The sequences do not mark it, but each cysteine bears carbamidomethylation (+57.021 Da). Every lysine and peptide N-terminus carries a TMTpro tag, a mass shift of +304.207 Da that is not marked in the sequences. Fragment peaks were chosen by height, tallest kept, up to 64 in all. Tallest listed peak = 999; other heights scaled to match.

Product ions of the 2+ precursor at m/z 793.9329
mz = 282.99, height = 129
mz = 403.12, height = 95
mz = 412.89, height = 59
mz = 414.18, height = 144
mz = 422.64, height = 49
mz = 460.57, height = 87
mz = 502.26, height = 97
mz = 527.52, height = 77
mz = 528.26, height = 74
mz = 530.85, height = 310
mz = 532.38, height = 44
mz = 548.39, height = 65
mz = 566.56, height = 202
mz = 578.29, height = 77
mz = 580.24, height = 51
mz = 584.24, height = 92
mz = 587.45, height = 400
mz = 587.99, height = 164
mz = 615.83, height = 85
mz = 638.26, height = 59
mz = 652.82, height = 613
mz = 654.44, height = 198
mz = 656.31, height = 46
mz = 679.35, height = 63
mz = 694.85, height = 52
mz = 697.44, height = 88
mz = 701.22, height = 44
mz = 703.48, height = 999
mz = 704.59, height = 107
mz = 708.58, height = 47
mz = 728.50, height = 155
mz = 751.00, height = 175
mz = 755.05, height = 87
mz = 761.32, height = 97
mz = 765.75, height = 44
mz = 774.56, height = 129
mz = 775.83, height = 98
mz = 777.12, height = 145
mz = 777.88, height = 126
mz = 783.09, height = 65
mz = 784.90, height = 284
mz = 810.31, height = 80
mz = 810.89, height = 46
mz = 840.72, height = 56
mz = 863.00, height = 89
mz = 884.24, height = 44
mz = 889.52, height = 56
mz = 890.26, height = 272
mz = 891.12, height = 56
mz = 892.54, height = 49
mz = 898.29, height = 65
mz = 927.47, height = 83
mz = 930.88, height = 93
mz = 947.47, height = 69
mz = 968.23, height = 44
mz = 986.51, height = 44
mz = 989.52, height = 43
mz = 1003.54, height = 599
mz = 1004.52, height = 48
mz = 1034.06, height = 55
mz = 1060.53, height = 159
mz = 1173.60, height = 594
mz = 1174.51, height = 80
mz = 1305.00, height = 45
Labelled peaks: y2 +TY 282.99, y3 +M 414.18, y5 +GL 584.24, y6 +I 697.44, y7 +L 810.31, b4 777.12, b5 +L 890.26, b6 +I 1003.54, b7 +G 1060.53, b8 +L 1173.60, y6-H2O 679.35, b2-H2O 587.45, b6-NH3 986.51, parent-H2O++ 784.90, b5 M+1 891.12, b6 M+1 1004.52, b8 M+1 1174.51
What it could be:
* WNTALIGLMTY [99%]
Mods: only the fixed ones
Chemical formula: C68[13C]7H116N14[15N]2O19S
Monoisotopic mass: 1585.8499 Da
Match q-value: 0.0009
Protein match: Pre-mRNA-processing-splicing factor 8 (Prpf8, Q99PV0)
Location: 1263-1273
Protein's organism: Mus musculus
Cleavage: one end was not made by the enzyme
Stretches of unproven order: W1-A4, T10-Y11

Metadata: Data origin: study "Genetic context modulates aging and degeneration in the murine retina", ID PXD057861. The sample derives from Mus musculus. Conditions of this sample: material: retina; mixed conditions: nine mouse strains at 4, 12 and 18 months, both sexes, plus pooled carrier channel. The proteins underwent trypsin digestion. Setup: Orbitrap Eclipse, CID. Fragment tolerance: 0.5 m/z.